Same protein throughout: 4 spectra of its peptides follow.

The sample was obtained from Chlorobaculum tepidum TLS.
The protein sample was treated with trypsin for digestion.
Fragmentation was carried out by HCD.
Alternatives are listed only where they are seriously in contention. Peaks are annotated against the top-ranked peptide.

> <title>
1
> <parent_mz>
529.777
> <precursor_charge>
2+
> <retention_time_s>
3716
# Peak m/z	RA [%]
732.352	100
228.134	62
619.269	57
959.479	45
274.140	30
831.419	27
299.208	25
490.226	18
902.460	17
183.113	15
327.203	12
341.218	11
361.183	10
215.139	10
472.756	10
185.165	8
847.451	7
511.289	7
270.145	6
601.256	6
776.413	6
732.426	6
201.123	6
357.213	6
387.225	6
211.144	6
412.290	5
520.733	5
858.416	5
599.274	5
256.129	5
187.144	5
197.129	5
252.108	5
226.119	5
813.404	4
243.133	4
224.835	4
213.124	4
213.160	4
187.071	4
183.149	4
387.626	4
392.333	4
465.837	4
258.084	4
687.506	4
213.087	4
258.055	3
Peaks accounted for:
| m/z | ion |
|---|---|
| 361.183 | y3 +ADR |
| 490.226 | y4 +E |
| 619.269 | y5 +E |
| 732.352 | y6 +I |
| 831.419 | y7 +V |
| 902.460 | y8 +A |
| 959.479 | y9 +G |
| 228.134 | b3 +VGA |
| 327.203 | b4 +V |
| 601.256 | y5-18 |
| 813.404 | y7-18 |
| 299.208 | a4 |
| 185.165 | VI-28 internal |
| 187.071 | AD internal |
| 213.160 | VI internal |
| 215.139 | IE-28 internal |
| 243.133 | IE internal |
| 341.218 | GAVI internal |
Ranked matches: {"VGAVIEEADR": "99%"}

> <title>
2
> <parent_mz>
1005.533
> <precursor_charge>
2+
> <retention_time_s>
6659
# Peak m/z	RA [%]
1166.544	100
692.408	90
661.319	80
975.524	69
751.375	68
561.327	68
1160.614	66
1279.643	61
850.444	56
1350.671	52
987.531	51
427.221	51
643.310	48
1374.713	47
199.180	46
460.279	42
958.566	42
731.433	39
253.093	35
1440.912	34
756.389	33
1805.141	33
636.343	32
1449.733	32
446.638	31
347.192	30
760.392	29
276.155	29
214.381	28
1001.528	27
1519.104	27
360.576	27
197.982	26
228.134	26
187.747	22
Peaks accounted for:
| m/z | ion |
|---|---|
| 276.155 | y2 +EK |
| 347.192 | y3 +A |
| 460.279 | y4 +L |
| 561.327 | y5 +T |
| 731.433 | y7 +AV |
| 958.566 | y10 +GGL |
| 1160.614 | y12 +SD |
| 1374.713 | y14 +DV |
| 756.389 | y15^2 +H |
| 636.343 | b6 |
| 751.375 | b7 +D |
| 850.444 | b8 +V |
| 1166.544 | b12 |
| 1279.643 | b13 +L |
| 1350.671 | b14 +A |
| 1449.733 | b15 +V |
| 199.180 | a2 |
| 228.134 | IN internal |
| 253.093 | HD internal |
Ranked matches: {"LINSAHDVSDGGLAVTLAEK": "99%"}

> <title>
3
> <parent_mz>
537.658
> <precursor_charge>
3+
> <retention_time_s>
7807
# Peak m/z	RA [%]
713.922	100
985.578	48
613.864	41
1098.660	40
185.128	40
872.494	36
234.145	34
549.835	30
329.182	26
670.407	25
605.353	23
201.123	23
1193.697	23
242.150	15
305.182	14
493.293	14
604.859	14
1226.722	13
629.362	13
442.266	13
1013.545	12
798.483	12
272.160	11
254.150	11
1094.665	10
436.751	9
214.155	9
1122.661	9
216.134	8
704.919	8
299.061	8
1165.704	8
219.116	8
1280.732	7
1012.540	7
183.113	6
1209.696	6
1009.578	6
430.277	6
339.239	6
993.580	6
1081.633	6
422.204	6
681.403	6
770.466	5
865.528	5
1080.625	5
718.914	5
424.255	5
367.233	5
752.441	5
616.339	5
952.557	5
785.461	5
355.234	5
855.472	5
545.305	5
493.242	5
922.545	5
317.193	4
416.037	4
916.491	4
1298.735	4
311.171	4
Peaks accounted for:
| m/z | ion |
|---|---|
| 234.145 | y2 +SK |
| 305.182 | y3 +A |
| 629.362 | y6 +PNI |
| 785.461 | y7 +R |
| 872.494 | y8 +S |
| 436.751 | y8^2 |
| 985.578 | y9 +L |
| 493.293 | y9^2 |
| 1098.660 | y10 +L |
| 549.835 | y10^2 |
| 1226.722 | y11 +Q |
| 613.864 | y11^2 |
| 670.407 | y12^2 +L |
| 713.922 | y13^2 +S |
| 770.466 | y14^2 +L |
| 185.128 | b2 +AL |
| 272.160 | b3 +S |
| 1193.697 | b11 |
| 216.134 | y2-18 |
| 201.123 | y4-17^2 |
| 855.472 | y8-17 |
| 1081.633 | y10-17 |
| 1209.696 | y11-17 |
| 604.859 | y11-18^2 |
| 605.353 | y11-17^2 |
| 704.919 | y13-18^2 |
| 254.150 | b3-18 |
| 367.233 | b4-18 |
| 1165.704 | a11 |
| 214.155 | LQ-28 internal |
| 242.150 | LQ internal |
| 311.171 | SLQ-18 internal |
| 329.182 | SLQ internal |
| 355.234 | LQL internal |
| 442.266 | LSLQ internal |
Ranked matches: {"ALSLQLLSRPNIASK": "99%"}
Likely also present: M(ox)VLVHPADIADIAAR, charge 3, m/z 536.62; its peaks: y3 317.193, y4 430.277, y5 545.305, y6 616.339, y10 1012.540

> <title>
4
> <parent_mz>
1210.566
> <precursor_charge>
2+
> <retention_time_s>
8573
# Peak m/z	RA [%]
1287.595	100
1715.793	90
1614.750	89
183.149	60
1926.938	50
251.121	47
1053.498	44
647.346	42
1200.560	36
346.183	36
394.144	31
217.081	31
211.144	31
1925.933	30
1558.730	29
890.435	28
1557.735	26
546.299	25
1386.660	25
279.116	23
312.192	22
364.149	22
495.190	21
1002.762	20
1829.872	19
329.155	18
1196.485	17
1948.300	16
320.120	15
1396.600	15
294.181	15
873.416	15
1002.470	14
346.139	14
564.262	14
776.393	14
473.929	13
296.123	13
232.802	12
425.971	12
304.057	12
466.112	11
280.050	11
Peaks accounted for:
| m/z | ion |
|---|---|
| 346.183 | y4 |
| 546.299 | y6 +SL |
| 647.346 | y7 +T |
| 776.393 | y8 +E |
| 890.435 | y9 +N |
| 1053.498 | y10 +Y |
| 1200.560 | y11 +F |
| 1287.595 | y12 +S |
| 1386.660 | y13 +V |
| 1557.735 | y15 +GN |
| 1614.750 | y16 +G |
| 1715.793 | y17 +T |
| 1925.933 | y19 +PI |
| 279.116 | b2 +MF |
| 394.144 | b3 +D |
| 495.190 | b4 +T |
| 329.155 | y4-17 |
| 251.121 | a2 |
| 183.149 | PI-28 internal |
| 211.144 | PI internal |
| 217.081 | DT internal |
| 294.181 | TPI-18 internal |
| 312.192 | TPI internal |
| 346.139 | FDT-18 internal |
| 364.149 | FDT internal |
| 1558.730 | y15 M+1 |
| 1926.938 | y19 M+1 |
Ranked matches: {"MFDTPITGGNVSFYNETSLGGGR": "99%"}

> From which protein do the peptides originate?
Phosphoribosylformylglycinamidine synthase subunit PurL (purL, Q8KD17).

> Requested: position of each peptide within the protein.
ALSLQLLSRPNIASK (409-423), MFDTPITGGNVSFYNETSLGGGR (530-552), LINSAHDVSDGGLAVTLAEK (635-654), VGAVIEEADR (700-709).

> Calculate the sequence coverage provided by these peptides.
Residues covered: 68; residues in the protein: 759; coverage: 9%.